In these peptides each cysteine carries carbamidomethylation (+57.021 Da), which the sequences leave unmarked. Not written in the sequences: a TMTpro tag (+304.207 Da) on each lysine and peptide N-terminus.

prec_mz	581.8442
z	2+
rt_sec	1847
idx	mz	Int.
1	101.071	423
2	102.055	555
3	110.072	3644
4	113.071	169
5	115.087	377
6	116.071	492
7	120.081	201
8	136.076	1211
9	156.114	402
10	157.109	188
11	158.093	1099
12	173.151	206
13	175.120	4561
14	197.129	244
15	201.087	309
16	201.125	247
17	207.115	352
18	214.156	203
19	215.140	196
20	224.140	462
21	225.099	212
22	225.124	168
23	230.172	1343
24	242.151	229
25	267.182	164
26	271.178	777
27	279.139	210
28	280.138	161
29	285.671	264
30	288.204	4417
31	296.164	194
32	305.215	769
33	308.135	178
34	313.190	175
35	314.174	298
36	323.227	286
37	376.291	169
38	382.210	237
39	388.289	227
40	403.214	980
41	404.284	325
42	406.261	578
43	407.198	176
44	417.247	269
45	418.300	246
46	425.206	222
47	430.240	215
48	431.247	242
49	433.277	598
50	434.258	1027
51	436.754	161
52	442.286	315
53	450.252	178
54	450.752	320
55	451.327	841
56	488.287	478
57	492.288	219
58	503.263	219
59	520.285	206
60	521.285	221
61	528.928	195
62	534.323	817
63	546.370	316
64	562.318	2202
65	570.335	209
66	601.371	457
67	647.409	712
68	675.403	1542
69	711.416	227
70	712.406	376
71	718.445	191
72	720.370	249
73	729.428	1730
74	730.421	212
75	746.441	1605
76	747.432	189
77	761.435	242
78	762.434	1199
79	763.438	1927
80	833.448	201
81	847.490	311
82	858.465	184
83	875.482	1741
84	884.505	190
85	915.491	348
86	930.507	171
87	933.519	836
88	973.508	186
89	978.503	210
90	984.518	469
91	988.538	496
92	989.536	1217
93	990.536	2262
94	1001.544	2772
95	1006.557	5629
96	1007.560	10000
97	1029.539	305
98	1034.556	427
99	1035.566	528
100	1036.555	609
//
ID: EQLAELR - very strong
Monoisotopic mass: 1161.6678 Da
Error: +5.2 ppm
Matched intensity: 36%
Backbone bonds with an ion: 6 of 6
Source protein: Protein GOLM2 (Golm2, Q6P2L7)
Protein's organism: Mus musculus
Precursor neutral mass: 1161.674 Da
Order taken from the database: none
Fragment matches: immonium Q 101.071 | immonium E 102.055 | y1-H2O 157.109 | y1-NH3 158.093 | y1 175.120 | y2-NH3 271.178 | y2 288.204 | int. LAE-H2O 296.164 | cleaved tag 305.215 | int. QLA 313.190 | int. LAE 314.174 | a1 406.261 | y3 417.247 | b1 434.258 | y4 488.287 | a2 534.323 | b2 562.318 | y5 601.371 | a3 647.409 | b3 675.403 | y6-H2O 711.416 | y6-NH3 712.406 | a4 718.445 | y6 729.428 | b4 746.441 | a5 847.490 | b5 875.482

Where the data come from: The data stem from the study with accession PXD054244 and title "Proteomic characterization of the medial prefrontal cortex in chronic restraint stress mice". Sample source (organism): Mus musculus. The sample: material: medial prefrontal cortex. For digestion, trypsin was used. The measurements were made on Orbitrap Fusion Lumos.